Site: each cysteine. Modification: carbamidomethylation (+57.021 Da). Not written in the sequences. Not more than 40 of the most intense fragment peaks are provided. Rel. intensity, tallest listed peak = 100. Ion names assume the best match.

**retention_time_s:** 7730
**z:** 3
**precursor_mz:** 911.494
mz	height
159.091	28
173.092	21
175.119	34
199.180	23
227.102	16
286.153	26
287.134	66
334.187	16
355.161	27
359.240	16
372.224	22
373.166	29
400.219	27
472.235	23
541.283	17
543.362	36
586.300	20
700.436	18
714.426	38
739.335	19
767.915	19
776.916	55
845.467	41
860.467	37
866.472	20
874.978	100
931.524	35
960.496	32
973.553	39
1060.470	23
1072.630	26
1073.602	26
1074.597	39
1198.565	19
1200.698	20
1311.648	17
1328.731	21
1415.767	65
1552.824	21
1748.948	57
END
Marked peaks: 874.978 -> y15^2, 287.134 -> b3, 1415.767 -> y12, 1748.948 -> y15, 776.916 -> y13^2, 973.553 -> y8, 860.467 -> y7, 931.524 -> y16^2, 175.119 -> y1, 373.166 -> int(WW), 159.091 -> W immonium, 400.219 -> b4, 1072.630 -> y9, 286.153 -> int(WV), 472.235 -> int(WWV), 372.224 -> a4, 173.092 -> b2, 1328.731 -> y11, 1552.824 -> y13, 586.300 -> b5, 866.472 -> y15-17^2, 767.915 -> y13-18^2, 700.436 -> y6, 334.187 -> int(PVH)
Peptide matches:
  TANLWWVIPVHSQQVICGELLLR (prob. 0.99)
Modified residues: only the fixed ones
Chemical formula: C126H198N34O32S
Calculated mass: 2731.4632 Da
Bonds covered: 14 of 22
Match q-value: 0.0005
Taxon: Salmo salar
Precursor neutral mass: 2731.460 Da

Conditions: Material from Salmo salar was analysed. Experimental condition: material: blood plasma. Cleavage enzyme: trypsin. Instrument used: Q Exactive.